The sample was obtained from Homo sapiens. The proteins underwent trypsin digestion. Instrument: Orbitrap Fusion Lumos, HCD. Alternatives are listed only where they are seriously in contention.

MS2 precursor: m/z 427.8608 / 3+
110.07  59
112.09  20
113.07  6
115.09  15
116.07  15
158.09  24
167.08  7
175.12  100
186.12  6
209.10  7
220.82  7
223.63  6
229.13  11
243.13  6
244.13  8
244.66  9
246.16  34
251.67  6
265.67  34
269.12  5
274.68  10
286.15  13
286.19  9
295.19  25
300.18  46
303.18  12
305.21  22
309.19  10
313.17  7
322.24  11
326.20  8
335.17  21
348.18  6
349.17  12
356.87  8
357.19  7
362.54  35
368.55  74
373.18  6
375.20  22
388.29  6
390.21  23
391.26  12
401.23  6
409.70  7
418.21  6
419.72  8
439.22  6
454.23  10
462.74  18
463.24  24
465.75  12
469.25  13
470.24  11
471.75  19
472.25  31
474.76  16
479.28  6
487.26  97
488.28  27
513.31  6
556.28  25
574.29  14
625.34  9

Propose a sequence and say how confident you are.
[+304.2071]-S[+79.9663]RS[+79.9663]PSQR
Chance of being right: 0.99

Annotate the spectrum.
{"175.12": "y1", "303.18": "y2", "390.21": "y3", "487.26": "y4", "244.13": "y4 2+", "158.09": "y1-NH3", "286.15": "y2-NH3", "373.18": "y3-NH3", "469.25": "y4-H2O", "470.24": "y4-NH3", "556.28": "y5-H3PO4", "265.67": "b2-H3PO4 2+", "349.17": "b3-H3PO4 2+", "112.09": "immonium R-NH3", "305.21": "whole tag"}

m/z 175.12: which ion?
The peak at m/z 175.12 is the ion y1, which here means the last residue (R), charge 1+.

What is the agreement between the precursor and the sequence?
Theoretical m/z = 427.8606, thus error = +0.4 ppm.

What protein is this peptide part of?
Serine/arginine-rich splicing factor 12 (SRSF12, Q8WXF0), residues 112 to 118.